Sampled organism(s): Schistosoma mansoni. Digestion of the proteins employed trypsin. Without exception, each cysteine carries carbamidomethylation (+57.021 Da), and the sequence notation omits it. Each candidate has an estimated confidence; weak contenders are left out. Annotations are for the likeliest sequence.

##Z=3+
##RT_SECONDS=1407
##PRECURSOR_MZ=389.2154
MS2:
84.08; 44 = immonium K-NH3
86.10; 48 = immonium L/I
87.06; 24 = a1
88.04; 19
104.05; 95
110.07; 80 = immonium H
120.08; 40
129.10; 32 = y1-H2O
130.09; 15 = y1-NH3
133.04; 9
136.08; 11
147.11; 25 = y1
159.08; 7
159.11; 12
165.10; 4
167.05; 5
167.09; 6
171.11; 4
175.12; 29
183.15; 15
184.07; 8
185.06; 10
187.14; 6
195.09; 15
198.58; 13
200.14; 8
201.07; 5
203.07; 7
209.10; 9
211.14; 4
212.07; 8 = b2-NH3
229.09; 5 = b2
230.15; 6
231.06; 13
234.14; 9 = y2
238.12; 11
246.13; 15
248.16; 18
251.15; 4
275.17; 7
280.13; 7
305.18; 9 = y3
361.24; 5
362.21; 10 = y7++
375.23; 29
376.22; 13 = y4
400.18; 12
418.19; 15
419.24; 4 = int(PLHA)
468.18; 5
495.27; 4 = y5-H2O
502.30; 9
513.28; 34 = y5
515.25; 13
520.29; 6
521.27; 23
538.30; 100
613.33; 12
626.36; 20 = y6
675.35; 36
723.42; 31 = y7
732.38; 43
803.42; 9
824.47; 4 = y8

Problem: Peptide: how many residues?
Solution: 11 residues long.

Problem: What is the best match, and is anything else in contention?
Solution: NNITPLHAASK, 99%
Probable co-eluting peptide: MDDAGHYTVR (3+, m/z 388.84): y1 175.12, y3 375.23, y4 538.30, y5 675.35, y6 732.38, y7 803.42